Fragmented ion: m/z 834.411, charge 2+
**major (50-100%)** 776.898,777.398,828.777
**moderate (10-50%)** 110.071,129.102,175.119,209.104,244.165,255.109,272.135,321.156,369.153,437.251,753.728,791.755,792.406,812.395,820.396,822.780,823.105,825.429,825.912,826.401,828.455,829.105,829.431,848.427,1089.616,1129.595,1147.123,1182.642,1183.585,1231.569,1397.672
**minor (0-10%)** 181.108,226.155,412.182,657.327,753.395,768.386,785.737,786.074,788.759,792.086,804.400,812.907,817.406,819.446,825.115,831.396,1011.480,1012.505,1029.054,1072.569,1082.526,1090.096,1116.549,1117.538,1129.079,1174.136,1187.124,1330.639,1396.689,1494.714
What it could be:
1) DRNVTAYPAQDVYR (confident, 99%)
Calculated monoisotopic mass: 1666.8063 Da; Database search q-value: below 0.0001; Species: Akkermansia muciniphila; Order not shown by the fragments: N3-V4, P8-Q10
Peaks accounted for: {"175.119": "y1", "255.109": "b2-NH3", "272.135": "b2", "321.156": "y2-NH3", "369.153": "b3-NH3", "412.182": "internal-PAQD", "437.251": "y3", "657.327": "b6", "768.386": "y13-NH3++", "776.898": "y13++", "777.398": "y13++ isotope", "820.396": "b7", "831.396": "y7-NH3", "848.427": "y7", "1011.480": "y8", "1082.526": "y9", "1116.549": "b10", "1183.585": "y10", "1231.569": "b11", "1330.639": "b12", "1396.689": "y12"}

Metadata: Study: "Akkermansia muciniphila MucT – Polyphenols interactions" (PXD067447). The sample derives from Akkermansia muciniphila ATCC BAA-835. Conditions of this sample: strain: MucT (ATCC BAA-835); material: cells; medium: basal medium; treatment: vehicle control; time: 21 h. The protease here was trypsin. The mass spectrometer used was Orbitrap Exploris 480, with HCD as the fragmentation method.